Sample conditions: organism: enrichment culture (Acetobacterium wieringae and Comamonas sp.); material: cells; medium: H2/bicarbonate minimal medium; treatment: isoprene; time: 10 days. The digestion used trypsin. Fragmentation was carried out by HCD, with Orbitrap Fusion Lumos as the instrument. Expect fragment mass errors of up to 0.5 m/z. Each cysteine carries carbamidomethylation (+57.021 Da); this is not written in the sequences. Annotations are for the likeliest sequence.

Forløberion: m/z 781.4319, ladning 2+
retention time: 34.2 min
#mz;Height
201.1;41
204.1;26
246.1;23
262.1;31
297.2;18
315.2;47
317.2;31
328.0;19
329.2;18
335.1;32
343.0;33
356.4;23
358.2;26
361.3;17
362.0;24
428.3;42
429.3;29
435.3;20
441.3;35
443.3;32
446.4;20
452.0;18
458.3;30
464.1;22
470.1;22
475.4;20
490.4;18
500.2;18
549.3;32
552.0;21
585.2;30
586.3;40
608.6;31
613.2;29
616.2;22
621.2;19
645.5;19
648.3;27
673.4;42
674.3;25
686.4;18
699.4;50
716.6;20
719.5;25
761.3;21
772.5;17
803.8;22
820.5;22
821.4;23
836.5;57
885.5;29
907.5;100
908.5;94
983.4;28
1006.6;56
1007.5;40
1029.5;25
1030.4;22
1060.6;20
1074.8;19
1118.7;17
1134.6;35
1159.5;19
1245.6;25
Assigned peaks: 246.1 -> y2 +VK | 317.2 -> y3 +A | 446.4 -> y4 +E | 673.4 -> y7 +GGI | 836.5 -> y8 +Y | 907.5 -> y9 +A | 1006.6 -> y10 +V | 1134.6 -> y11 +Q | 201.1 -> b2 +IS | 315.2 -> b3 +N | 428.3 -> b4 +L | 1245.6 -> b12 | 297.2 -> b3-H2O | 772.5 -> parent-H2O++ | 1007.5 -> y10 isotope
Likeliest peptide: ISNLQVAYGGIEAVK (prob. 0.99)
Chemical formula: C70H116N18O22
Monoisotopic mass: 1560.8512 Da
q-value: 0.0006
Neutral mass: 1560.849 Da
Order not fixed by the main ion series: I1-S2, G9-I11, V14-K15